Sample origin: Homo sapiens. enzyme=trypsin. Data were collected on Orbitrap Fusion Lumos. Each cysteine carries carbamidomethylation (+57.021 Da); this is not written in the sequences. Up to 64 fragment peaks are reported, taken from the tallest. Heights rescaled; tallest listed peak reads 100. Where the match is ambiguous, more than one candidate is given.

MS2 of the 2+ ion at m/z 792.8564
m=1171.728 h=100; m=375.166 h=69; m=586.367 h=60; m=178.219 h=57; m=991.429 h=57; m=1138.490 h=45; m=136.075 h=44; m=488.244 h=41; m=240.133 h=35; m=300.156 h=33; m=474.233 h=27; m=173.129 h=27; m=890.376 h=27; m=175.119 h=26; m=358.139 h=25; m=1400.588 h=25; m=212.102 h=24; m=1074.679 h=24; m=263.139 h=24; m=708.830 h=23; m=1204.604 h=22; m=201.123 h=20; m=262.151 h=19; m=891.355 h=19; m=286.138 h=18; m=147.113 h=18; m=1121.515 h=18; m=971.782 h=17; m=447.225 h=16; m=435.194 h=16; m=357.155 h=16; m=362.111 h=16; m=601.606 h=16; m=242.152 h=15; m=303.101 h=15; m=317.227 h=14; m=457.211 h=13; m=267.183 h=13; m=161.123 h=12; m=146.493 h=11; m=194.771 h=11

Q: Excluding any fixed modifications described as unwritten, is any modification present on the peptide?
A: Negative.

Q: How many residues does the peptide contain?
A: Its length is 13 residues.

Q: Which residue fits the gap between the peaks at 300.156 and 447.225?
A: The peaks are 147.069 apart, matching phenylalanine (F) with residue mass 147.068.

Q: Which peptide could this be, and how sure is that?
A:
  LADFFTNCQPESR	firm, 99%

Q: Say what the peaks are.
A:
- 175.119: y1
- 262.151: y2
- 488.244: y4
- 890.376: y7
- 991.429: y8
- 1138.490: y9
- 1400.588: y11
- 300.156: b3
- 447.225: b4

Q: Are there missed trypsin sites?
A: No site was missed.

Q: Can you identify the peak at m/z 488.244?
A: It is y4 at m/z 488.244: the last 4 residues (PESR), charge 1+.

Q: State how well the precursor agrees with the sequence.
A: The error is -3.5 ppm relative to the theoretical m/z of 792.8592.

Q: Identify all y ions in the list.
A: y1, y2, y4, y7, y8, y9 and y11.